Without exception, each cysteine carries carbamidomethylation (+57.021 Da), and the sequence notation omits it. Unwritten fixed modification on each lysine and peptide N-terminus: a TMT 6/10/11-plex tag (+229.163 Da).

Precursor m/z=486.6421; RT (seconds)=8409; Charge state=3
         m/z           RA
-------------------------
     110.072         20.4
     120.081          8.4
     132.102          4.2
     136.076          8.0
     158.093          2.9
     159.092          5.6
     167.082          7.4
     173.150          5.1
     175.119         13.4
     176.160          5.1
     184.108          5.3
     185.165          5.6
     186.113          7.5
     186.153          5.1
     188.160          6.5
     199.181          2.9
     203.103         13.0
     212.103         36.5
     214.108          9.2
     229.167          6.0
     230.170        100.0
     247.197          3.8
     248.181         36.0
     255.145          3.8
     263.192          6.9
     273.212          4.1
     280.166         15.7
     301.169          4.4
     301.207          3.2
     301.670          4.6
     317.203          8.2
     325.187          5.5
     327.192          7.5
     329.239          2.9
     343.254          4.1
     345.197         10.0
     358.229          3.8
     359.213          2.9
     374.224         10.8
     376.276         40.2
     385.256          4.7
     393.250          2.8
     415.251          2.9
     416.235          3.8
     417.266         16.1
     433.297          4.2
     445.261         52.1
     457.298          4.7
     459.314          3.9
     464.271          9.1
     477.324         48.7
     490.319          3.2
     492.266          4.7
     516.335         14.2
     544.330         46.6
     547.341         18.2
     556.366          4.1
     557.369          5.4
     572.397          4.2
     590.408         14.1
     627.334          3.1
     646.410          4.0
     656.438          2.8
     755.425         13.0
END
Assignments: 376.276 y_1, 477.324 y_2, 590.408 y_3, 317.203 b_1, 374.224 b_2, 445.261 b_3, 544.330 b_4, 755.425 b_6, 459.314 y_2-H2O, 572.397 y_3-H2O, 417.266 a_3, 516.335 a_4, 325.187 internal-PNL, 230.170 whole tag
Call: SGAVPNLLTK (secure, 99%)
Matched intensity: 51%
Backbone bonds with an ion: 8 of 9
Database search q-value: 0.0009
Protein's organism: Emiliania huxleyi
Neutral mass: 1456.904 Da
Order not fixed by the main ion series: P5-N6

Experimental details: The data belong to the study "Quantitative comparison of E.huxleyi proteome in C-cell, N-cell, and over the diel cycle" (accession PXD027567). Sample source (organism): Emiliania huxleyi. The digestion used trypsin. Mass spectrometer Q Exactive HF, fragmentation HCD.